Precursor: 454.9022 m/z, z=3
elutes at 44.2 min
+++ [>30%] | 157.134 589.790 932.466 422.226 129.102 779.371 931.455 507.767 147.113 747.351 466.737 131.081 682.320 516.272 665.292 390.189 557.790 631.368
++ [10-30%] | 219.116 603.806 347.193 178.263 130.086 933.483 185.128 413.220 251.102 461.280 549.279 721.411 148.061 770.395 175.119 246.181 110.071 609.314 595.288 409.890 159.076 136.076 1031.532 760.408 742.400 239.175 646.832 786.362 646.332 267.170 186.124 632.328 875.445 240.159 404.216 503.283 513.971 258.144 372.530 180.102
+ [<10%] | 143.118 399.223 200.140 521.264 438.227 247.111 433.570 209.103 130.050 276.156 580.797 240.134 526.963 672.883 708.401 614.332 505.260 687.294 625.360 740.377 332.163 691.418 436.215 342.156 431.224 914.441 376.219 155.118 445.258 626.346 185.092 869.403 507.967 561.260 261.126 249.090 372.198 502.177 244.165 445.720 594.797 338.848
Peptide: ALM[Oxidation]VGKDEEQVK
Est. probability: 0.99
Mass error: -0.9 ppm
Cleavages seen: 10 of 11
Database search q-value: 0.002
Species: Saccharomyces cerevisiae
Neutral mass: 1361.685 Da
Cleavage: one end was not made by the enzyme
Order not fixed by the main ion series: E9-Q10
Peaks accounted for: 129.102 -> y1-H2O; 130.086 -> y1-NH3; 147.113 -> y1; 157.134 -> a2; 185.128 -> b2; 246.181 -> y2; 332.163 -> b3; 413.220 -> b4-H2O; 431.224 -> y11^3+; 433.570 -> precursor-CH4SO^3+; 438.227 -> y7^2+; 466.737 -> y8^2+; 502.177 -> internal DEEQ; 503.283 -> y4; 516.272 -> y9^2+; 557.790 -> y10-CH4SO^2+; 589.790 -> y10^2+; 614.332 -> y11-CH4SO^2+; 632.328 -> y5; 646.332 -> y11^2+; 646.832 -> y11^2+ isotope; 747.351 -> y6; 875.445 -> y7; 932.466 -> y8; 1031.532 -> y9

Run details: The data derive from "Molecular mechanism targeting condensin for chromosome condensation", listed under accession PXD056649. Sample from Saccharomyces cerevisiae. Recorded for this sample: material: recombinant full-length Sgo1 with condensin holo-complex; treatment: BS3 crosslinking; extract: gel band, GluC then trypsin digest. Proteins were cut into peptides with trypsin. Acquisition instrument: Orbitrap Fusion Lumos.